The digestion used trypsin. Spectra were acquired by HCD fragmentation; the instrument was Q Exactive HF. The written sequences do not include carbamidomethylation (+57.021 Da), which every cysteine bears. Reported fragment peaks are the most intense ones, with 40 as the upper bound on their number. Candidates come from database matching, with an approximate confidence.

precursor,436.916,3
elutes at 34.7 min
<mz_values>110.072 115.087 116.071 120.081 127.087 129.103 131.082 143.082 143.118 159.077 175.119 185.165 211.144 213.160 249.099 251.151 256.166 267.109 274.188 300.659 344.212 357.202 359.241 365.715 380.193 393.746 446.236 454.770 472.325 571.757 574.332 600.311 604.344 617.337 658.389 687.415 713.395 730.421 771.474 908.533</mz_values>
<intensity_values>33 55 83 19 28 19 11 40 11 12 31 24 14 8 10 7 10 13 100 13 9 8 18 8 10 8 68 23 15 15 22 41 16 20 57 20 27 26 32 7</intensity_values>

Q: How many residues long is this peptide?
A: 12 residues.

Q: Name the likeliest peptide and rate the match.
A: TGLEHLGEIALR
Confidence: almost certain, 99%
Close rivals: n/a

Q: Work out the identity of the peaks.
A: 658.389 is y6+, 110.072 is imm H, 771.474 is y7+, 175.119 is y1+, 454.770 is y8++, 359.241 is y3+, 604.344 is y11++, 472.325 is y4+, 159.077 is b2+, 131.082 is a2+, 380.193 is int. LEH, 908.533 is y8+